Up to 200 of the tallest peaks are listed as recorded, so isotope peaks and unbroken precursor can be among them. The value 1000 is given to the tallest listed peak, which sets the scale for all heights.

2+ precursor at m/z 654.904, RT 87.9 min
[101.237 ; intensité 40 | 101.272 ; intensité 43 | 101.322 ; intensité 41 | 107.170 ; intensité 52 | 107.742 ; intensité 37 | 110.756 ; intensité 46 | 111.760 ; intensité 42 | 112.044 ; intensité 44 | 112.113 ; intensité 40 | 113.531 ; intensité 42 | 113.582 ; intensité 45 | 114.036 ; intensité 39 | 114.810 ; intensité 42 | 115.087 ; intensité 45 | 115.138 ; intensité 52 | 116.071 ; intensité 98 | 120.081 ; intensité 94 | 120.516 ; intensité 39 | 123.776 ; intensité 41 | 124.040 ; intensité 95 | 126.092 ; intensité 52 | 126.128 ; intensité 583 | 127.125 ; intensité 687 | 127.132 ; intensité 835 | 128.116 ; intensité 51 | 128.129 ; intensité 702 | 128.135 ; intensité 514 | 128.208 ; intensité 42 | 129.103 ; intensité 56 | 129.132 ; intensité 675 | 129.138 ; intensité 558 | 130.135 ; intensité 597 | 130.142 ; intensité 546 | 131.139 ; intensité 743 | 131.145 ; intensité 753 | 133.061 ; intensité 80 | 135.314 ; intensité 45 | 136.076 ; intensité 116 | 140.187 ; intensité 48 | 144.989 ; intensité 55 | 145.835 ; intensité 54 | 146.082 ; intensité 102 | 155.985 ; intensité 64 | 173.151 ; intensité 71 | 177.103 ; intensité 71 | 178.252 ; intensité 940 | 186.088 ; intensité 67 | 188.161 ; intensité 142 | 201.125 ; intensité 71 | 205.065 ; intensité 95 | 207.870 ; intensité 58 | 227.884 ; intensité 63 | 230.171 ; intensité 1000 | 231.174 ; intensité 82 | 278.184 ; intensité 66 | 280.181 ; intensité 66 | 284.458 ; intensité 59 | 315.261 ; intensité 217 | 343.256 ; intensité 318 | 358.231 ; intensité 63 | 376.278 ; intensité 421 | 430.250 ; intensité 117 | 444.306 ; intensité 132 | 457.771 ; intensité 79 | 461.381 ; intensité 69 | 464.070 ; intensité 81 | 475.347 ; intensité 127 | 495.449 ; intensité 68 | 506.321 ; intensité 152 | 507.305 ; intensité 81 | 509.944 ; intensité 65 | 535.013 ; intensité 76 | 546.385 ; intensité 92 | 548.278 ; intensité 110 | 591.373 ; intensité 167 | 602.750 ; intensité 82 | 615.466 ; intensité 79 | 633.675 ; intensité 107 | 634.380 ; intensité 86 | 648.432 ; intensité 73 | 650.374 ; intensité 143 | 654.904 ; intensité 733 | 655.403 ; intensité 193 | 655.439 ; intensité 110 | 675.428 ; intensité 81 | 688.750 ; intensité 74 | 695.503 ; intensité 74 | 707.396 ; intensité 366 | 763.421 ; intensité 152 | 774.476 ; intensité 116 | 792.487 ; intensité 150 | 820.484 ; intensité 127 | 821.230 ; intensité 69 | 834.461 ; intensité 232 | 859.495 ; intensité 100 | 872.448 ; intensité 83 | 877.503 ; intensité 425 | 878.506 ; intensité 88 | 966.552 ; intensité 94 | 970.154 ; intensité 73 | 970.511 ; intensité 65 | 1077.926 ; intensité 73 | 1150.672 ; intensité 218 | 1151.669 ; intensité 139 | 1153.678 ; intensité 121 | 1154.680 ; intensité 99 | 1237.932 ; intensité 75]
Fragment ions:
m/z 126.128: tag reporter
m/z 127.125: tag reporter
m/z 127.132: tag reporter
m/z 128.129: tag reporter
m/z 128.135: tag reporter
m/z 129.132: tag reporter
m/z 129.138: tag reporter
m/z 130.135: tag reporter
m/z 130.142: tag reporter
m/z 131.139: tag reporter
m/z 131.145: tag reporter
m/z 230.171: cleaved tag
m/z 231.174: cleaved tag isotope
m/z 315.261: a1
m/z 343.256: b1
m/z 376.278: y1
m/z 444.306: b2
m/z 475.347: y2
m/z 546.385: y3
m/z 634.380: b3
m/z 654.904: precursor 2+
m/z 655.403: precursor 2+ isotope
m/z 675.428: y4
m/z 763.421: b4
m/z 834.461: b5
m/z 966.552: y6
Suggested sequence: [+229.1629]-LTW[+3.9949]EAVK[+229.1629]
Reliability: good
Close rivals: n/a
Matched intensity: 59%
Cleavages seen: 6 of 6
Observed mass: 1307.793 Da
Stretches of unproven order: none

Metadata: Sample: Desulfitobacterium hafniense DCB-2. Recorded for this sample: strain: DCB-2; material: cells; extract: OFF-Gel peptide fraction; fraction: 06. Digestion was done with trypsin. Acquisition details: instrument Orbitrap Fusion Lumos, fragmentation HCD.